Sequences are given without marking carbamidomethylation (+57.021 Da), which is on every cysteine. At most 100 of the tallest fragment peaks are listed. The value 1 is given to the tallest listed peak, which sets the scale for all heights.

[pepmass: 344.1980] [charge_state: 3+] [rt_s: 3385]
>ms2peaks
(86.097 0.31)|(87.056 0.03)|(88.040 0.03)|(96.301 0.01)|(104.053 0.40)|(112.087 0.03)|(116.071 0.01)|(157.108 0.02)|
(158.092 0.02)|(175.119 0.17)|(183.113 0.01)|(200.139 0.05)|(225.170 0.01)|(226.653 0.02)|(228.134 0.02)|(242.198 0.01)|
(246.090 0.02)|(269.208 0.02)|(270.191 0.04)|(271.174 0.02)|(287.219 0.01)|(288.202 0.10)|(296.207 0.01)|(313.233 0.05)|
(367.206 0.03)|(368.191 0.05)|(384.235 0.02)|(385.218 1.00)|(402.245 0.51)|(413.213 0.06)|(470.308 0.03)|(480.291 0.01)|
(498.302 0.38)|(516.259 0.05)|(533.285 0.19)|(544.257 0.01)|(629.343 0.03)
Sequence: RLDIMNLR
Assignment confidence: 99%
Other candidates: nothing close
Mods: none
Molecular formula: C43H79N15O12S
Theoretical neutral mass: 1029.5753 Da
Precursor error: -3.1 ppm
Bonds covered: 6 of 7
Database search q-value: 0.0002
Protein: TonB-dependent receptor, plug (PBR_0363, D8DY14)
Location: 280-287
Assignments: 175.119 -> y1, 288.202 -> y2, 402.245 -> y3, 533.285 -> y4, 270.191 -> b2, 385.218 -> b3, 498.302 -> b4, 629.343 -> b5, 157.108 -> y1-H2O, 158.092 -> y1-NH3, 271.174 -> y2-NH3, 384.235 -> y3-H2O, 516.259 -> y4-NH3, 367.206 -> b3-H2O, 368.191 -> b3-NH3, 480.291 -> b4-H2O, 242.198 -> a2, 470.308 -> a4, 200.139 -> NL-CO internal, 228.134 -> NL internal, 246.090 -> MN internal, 86.097 -> imm L/I, 87.056 -> imm N, 88.040 -> imm D, 104.053 -> imm M, 112.087 -> imm R-NH3

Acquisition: Biological source: Segatella baroniae B14. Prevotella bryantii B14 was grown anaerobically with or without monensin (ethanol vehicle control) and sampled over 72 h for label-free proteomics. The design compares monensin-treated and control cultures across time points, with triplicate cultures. Digestion was done with trypsin. Instrument = Q Exactive HF; fragmentation = HCD.